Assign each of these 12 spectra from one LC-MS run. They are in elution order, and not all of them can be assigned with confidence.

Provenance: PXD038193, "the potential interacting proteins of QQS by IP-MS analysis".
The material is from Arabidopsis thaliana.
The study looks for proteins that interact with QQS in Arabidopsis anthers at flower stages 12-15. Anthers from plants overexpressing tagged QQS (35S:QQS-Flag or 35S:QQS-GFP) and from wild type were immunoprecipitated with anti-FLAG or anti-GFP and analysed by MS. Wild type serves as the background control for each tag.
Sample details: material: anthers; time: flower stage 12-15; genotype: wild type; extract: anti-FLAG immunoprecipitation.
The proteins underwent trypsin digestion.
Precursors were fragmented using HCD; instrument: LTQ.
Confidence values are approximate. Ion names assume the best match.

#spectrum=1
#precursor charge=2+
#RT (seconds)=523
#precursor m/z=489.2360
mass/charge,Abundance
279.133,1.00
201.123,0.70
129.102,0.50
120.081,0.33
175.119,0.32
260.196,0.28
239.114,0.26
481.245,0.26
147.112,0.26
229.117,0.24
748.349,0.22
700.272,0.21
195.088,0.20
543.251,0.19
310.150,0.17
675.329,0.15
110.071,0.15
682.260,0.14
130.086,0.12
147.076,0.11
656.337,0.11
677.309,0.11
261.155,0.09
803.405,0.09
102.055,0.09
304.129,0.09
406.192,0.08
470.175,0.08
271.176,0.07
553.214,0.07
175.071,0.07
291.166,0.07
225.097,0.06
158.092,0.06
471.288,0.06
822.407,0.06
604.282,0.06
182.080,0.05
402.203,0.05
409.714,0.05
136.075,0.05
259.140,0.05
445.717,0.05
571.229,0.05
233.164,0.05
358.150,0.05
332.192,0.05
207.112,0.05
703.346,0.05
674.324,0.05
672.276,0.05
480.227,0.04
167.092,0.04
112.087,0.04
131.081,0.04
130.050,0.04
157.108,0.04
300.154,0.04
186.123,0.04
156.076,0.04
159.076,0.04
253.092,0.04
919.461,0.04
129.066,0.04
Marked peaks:
- Imm-H, 110.071
- Imm-F, 120.081
- y1-H2O, 129.102
- y1-NH3, 130.086
- a2, 147.076
- y1, 147.112
- b2, 175.071
- y4-NH3^2+, 195.088
- y3, 291.166
- b3-H2O, 304.129
- y7^2+, 402.203
- y4, 406.192
- y8^2+, 445.717
- parent-H2O^2+, 480.227
- y5, 543.251
- y6, 656.337
- y7, 803.405
Peptide: SSFLHDGSK
Confidence: 99%
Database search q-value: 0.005
Order not fixed by the main ion series: G7-S8

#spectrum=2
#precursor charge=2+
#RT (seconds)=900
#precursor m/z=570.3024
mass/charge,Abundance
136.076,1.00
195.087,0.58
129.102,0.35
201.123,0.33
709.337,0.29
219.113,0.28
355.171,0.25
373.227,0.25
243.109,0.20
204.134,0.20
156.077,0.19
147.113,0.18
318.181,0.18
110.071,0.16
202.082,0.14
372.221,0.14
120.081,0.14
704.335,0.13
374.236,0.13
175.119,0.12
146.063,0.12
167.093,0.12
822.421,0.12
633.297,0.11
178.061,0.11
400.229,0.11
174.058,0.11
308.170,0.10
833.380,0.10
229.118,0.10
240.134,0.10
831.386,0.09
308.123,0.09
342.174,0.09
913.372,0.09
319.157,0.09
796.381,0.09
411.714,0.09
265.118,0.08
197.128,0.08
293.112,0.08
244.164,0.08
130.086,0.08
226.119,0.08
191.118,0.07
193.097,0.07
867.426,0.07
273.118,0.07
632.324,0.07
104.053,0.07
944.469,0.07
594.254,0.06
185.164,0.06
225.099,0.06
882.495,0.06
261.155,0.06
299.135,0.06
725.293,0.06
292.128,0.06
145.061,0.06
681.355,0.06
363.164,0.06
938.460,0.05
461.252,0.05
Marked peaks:
- Imm-H, 110.071
- Imm-F, 120.081
- y1, 175.119
- a2, 191.118
- b2, 219.113
- int(IHG), 308.170
- b3, 318.181
- y6^2+, 355.171
- y3, 400.229
- y7^2+, 411.714
- y8^2+, 461.252
- y6, 709.337
- y7, 822.421
Peptide: FAVIHGDQPR
Confidence: 98%
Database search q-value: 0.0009
Order not fixed by the main ion series: F1-A2, H5-D7, Q8-P9

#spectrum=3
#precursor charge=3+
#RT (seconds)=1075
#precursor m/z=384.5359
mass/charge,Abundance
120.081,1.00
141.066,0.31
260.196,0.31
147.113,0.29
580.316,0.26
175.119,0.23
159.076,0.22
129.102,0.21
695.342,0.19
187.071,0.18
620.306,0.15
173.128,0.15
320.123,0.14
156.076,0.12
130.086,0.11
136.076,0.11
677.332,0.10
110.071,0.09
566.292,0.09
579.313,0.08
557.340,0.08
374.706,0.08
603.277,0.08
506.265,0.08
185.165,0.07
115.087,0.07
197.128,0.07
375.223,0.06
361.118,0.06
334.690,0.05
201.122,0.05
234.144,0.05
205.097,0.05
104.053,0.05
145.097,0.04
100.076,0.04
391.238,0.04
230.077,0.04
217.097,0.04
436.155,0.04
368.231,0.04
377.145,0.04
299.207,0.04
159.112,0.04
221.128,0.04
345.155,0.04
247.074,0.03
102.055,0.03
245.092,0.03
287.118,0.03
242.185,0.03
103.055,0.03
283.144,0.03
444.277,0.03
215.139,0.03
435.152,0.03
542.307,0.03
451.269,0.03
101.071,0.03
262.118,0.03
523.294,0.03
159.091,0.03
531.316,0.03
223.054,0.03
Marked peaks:
- Imm-H, 110.071
- Imm-F, 120.081
- y1-H2O, 129.102
- y1-NH3, 130.086
- Imm-Y, 136.076
- a2, 145.097
- y1, 147.113
- y2, 234.144
- y6^2+, 334.690
- b6-H2O^2+, 345.155
- y4, 444.277
- y5, 531.316
Peptide: ATFYHSPISK isolated at M+1
Confidence: 80%

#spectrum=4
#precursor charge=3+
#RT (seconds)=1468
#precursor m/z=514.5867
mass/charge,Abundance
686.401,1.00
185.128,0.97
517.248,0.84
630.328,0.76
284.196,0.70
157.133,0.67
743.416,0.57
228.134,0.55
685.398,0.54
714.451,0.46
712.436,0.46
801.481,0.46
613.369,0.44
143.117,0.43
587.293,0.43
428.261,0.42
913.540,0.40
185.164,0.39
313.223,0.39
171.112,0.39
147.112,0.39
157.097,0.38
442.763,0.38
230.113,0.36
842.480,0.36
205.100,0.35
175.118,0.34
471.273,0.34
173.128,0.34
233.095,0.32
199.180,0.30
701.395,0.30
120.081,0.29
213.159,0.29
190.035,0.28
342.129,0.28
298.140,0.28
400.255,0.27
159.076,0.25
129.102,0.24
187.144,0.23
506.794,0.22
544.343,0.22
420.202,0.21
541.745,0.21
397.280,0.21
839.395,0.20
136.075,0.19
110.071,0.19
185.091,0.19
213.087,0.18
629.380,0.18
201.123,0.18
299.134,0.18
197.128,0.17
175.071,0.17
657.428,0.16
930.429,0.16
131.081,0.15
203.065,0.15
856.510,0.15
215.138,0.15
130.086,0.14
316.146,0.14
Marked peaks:
- Imm-H, 110.071
- y1, 175.118
- a2, 205.100
- b2, 233.095
- y7^2+, 420.202
- y10^2+, 541.745
- y7, 839.395
Peptide: TMLIGADPSHVEDR isolated at M+1
Confidence: 50%

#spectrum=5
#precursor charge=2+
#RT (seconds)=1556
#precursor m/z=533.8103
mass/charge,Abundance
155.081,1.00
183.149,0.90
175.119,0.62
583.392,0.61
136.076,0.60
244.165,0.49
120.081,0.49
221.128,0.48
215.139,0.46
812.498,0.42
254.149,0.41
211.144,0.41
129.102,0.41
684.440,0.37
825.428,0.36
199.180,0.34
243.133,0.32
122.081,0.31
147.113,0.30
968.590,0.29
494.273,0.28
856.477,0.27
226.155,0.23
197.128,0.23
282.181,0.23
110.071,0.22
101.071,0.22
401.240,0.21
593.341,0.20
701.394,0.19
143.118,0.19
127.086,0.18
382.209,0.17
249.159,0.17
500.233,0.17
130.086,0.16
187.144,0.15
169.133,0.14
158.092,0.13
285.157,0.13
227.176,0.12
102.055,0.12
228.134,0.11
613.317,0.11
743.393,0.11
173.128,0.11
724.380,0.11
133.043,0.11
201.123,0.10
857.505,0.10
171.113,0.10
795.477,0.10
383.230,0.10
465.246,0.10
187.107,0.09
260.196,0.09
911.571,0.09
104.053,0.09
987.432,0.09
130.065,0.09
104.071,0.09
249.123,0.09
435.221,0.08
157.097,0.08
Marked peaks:
- Imm-Q, 101.071
- Imm-E, 102.055
- y1-H2O, 129.102
- y1-NH3, 130.086
- y1, 147.113
- a2, 183.149
- b2, 211.144
- y2-H2O, 226.155
- y2, 244.165
- y6, 743.393
- y7, 856.477
Peptide: PIIEEQIPK
Confidence: 70%

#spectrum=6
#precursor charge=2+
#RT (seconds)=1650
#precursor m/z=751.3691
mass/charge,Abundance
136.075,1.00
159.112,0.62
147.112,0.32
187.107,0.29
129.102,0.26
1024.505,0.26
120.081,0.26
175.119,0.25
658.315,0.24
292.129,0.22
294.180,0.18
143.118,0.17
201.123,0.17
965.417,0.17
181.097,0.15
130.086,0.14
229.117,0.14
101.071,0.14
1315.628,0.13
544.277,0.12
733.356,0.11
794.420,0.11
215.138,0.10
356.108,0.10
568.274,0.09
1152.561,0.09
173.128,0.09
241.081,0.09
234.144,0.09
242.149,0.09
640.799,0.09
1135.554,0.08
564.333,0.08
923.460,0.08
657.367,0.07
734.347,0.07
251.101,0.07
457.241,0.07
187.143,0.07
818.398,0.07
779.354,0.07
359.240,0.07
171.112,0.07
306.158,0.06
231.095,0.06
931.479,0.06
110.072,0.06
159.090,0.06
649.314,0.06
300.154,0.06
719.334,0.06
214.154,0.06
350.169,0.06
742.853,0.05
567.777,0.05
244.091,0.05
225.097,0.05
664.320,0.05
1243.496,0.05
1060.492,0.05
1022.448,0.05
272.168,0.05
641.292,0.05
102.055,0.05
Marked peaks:
- Imm-Q, 101.071
- Imm-E, 102.055
- Imm-H, 110.072
- Imm-F, 120.081
- y1-H2O, 129.102
- y1-NH3, 130.086
- Imm-Y, 136.075
- y1, 147.112
- a2, 159.112
- int(LS-CO), 173.128
- b2, 187.107
- int(LS), 201.123
- int(TE), 231.095
- int(SY), 251.101
- int(YQ), 292.129
- y2, 294.180
- b3, 350.169
- y3, 457.241
- y4, 544.277
- y9-H2O^2+, 567.777
- y9-NH3^2+, 568.274
- y10-H2O^2+, 649.314
- y5, 657.367
- y10^2+, 658.315
- parent-NH3^2+, 742.853
- y6, 794.420
- y7, 923.460
- y8, 1024.505
- y9-NH3, 1135.554
- y9, 1152.561
- y10, 1315.628
Peptide: SVYQTEHLSYFK
Confidence: 99%
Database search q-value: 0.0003
Order not fixed by the main ion series: S1-V2

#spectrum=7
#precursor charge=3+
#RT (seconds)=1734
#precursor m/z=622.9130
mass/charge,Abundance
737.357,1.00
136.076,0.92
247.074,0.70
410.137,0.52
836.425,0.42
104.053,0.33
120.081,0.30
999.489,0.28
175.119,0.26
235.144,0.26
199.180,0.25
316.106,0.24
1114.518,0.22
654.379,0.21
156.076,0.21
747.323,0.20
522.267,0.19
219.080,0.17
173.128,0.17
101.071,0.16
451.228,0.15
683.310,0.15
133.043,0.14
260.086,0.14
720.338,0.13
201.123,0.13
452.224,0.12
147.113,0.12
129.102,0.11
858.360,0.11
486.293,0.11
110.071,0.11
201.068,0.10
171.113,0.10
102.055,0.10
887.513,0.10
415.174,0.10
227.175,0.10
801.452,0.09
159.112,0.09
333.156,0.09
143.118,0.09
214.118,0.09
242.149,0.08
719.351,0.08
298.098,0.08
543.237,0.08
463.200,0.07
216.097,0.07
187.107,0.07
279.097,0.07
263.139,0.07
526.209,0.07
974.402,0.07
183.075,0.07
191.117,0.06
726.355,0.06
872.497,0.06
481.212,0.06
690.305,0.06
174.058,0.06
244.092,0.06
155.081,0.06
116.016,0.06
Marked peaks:
- Imm-Q, 101.071
- a1, 102.055
- Imm-H, 110.071
- Imm-F, 120.081
- Imm-C(cam), 133.043
- y1, 156.076
- b2-H2O, 183.075
- y2-H2O, 298.098
- y2, 316.106
- y3, 415.174
- y4-NH3, 526.209
- y4, 543.237
- y5, 690.305
- y6, 747.323
- y7-NH3, 858.360
Peptide: EAENC(cam)DC(cam)LQGFQVC(cam)H
Confidence: 90%
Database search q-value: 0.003
Order not fixed by the main ion series: E1-Q9

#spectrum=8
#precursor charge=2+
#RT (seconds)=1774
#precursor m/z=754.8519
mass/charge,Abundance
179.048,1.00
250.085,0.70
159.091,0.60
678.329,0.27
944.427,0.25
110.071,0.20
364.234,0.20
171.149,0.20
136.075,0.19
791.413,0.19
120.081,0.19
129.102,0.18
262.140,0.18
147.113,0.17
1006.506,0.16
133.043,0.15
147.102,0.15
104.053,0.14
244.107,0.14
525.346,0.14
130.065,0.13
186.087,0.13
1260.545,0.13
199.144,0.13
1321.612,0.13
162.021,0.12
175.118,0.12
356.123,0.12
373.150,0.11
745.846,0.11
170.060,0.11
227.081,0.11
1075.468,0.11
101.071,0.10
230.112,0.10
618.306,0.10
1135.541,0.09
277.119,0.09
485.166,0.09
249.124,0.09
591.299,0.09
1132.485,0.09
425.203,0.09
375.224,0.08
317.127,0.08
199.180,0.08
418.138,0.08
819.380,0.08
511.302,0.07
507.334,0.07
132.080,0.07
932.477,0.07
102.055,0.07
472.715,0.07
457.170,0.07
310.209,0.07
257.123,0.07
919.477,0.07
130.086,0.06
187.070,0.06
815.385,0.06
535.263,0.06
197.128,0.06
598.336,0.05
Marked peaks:
- Imm-Q, 101.071
- Imm-E, 102.055
- y1-H2O, 129.102
- y1-NH3, 130.086
- y1, 147.113
- Imm-W, 159.091
- b2, 244.107
- y2, 262.140
- b3, 373.150
- y3, 375.224
- y5, 591.299
- y6, 678.329
- parent-NH3^2+, 745.846
- y7, 791.413
- y8, 919.477
- y9, 1006.506
- y10, 1135.541
- y12, 1321.612
Peptide: WGEESQLSSEIDK isolated at M+1
Confidence: 99%
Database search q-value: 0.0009
Order not fixed by the main ion series: S9-E10

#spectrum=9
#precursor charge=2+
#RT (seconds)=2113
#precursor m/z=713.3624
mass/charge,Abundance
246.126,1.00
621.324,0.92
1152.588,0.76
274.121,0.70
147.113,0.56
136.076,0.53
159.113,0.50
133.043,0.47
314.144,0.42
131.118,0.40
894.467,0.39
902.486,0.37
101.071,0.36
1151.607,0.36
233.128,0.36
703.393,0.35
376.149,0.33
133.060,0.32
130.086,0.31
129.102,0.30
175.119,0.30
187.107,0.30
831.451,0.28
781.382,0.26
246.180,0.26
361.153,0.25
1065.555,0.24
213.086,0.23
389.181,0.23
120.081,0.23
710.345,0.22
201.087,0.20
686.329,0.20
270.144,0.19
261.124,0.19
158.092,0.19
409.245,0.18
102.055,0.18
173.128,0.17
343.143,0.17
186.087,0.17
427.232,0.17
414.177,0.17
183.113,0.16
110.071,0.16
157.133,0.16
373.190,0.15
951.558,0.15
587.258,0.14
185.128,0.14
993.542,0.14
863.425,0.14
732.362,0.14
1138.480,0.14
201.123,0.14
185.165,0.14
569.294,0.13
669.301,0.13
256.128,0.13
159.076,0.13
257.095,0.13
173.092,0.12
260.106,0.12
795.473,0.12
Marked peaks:
- Imm-E, 102.055
- a1, 133.043
- Imm-Y, 136.076
- y1-NH3, 158.092
- y1, 175.119
- a2, 246.126
- b2, 274.121
- b3-H2O, 343.143
- b3, 361.153
- b4-H2O, 414.177
- y6, 710.345
- y7, 781.382
- y8, 894.467
- y9, 993.542
- y11, 1151.607
Peptide: C(cam)ISAVIAGSEYVR isolated at M+1
Confidence: 99%
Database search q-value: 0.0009
Order not fixed by the main ion series: C1-I2, G8-V12

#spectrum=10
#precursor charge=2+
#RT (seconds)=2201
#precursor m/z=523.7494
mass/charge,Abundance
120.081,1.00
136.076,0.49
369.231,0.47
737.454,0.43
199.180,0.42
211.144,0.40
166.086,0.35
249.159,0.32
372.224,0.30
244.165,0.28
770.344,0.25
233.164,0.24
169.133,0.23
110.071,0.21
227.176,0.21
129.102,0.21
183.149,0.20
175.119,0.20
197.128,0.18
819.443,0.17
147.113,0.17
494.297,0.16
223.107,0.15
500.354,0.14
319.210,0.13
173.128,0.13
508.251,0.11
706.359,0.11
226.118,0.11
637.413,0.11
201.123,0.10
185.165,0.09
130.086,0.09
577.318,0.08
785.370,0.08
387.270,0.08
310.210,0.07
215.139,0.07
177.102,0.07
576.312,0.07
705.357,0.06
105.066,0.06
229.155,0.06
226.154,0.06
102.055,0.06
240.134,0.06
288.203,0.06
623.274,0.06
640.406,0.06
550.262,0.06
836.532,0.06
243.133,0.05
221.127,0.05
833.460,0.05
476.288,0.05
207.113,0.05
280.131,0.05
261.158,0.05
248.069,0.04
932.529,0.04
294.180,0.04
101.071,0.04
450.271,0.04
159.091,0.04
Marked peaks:
- Imm-E, 102.055
- Imm-F, 120.081
- Imm-Y, 136.076
- y1, 175.119
- a2, 249.159
- y4, 508.251
- y6, 770.344
Peptide: YIDFFGER
Confidence: 40%
Competing matches: YIFDEGFR (confidence 15%)
The evidence is split between these peptides.

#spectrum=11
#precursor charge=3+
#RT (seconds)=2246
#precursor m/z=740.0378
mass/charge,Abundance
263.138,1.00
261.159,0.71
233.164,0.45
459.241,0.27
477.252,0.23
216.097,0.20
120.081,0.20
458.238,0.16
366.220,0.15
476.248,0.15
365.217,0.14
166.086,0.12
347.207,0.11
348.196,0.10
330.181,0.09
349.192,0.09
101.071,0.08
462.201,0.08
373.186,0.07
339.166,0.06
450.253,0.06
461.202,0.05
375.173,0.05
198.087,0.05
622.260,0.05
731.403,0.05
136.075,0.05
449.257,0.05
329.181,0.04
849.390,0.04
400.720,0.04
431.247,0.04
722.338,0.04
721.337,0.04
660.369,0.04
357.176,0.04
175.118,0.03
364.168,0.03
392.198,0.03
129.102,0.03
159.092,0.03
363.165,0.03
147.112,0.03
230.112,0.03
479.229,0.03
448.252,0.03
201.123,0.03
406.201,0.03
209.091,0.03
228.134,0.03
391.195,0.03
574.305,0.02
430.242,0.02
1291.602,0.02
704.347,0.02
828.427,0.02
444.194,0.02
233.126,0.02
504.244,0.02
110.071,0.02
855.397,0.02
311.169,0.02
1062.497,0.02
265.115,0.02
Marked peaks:
- Imm-Q, 101.071
- y1-H2O, 129.102
- Imm-Y, 136.075
- y1, 147.112
- Imm-W, 159.092
- a2, 233.126
- b7-NH3^2+, 406.201
- a4, 476.248
- b4, 504.244
- y4, 622.260
- y5, 721.337
- b7, 828.427
- y6, 849.390
- y8, 1062.497
- y11, 1291.602
Peptide: PYDKPNIVTGANVQVC(cam)WEK
Confidence: 90%
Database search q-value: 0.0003
Order not fixed by the main ion series: P1-K4, P5-I7, T9-A11, N12-V13, C16-E18

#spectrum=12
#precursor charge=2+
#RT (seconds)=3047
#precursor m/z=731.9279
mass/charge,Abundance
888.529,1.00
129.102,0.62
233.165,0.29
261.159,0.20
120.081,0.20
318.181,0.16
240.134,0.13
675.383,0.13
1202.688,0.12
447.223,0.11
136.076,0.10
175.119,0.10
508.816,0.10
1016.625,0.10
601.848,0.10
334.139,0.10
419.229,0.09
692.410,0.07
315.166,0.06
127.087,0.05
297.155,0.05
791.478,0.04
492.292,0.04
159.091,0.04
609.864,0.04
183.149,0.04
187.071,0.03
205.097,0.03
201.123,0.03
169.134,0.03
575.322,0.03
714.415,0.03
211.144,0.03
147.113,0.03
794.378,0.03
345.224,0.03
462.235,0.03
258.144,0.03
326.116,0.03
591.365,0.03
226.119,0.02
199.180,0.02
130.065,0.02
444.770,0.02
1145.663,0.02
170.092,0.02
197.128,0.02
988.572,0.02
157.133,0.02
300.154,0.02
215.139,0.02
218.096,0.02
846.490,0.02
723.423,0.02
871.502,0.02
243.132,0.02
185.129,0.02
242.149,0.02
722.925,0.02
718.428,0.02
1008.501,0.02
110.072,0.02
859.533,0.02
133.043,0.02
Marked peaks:
- Imm-F, 120.081
- int(PV-CO), 169.134
- y1, 175.119
- int(GE), 187.071
- int(PV), 197.128
- int(VT), 201.123
- int(FG), 205.097
- a2, 233.165
- int(EK-H2O), 240.134
- int(EK), 258.144
- b2, 261.159
- int(GEK-H2O), 297.155
- int(GEK), 315.166
- b3, 318.181
- int(FGE), 334.139
- y3, 345.224
- a4, 419.229
- y8^2+, 444.770
- b4, 447.223
- int(FGEK), 462.235
- y4, 492.292
- y9^2+, 508.816
- b5, 575.322
- y5, 591.365
- y11^2+, 601.848
- y12^2+, 675.383
- y6, 692.410
- parent-H2O^2+, 722.925
- parent-H2O^2+ M+1, 723.423
- y7, 791.478
- y8-NH3, 871.502
- y8, 888.529
- y9, 1016.625
- y10, 1145.663
- y11, 1202.688
Peptide: LFGEKPVTVFGIR
Confidence: 99%
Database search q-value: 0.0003
Order not fixed by the main ion series: G11-I12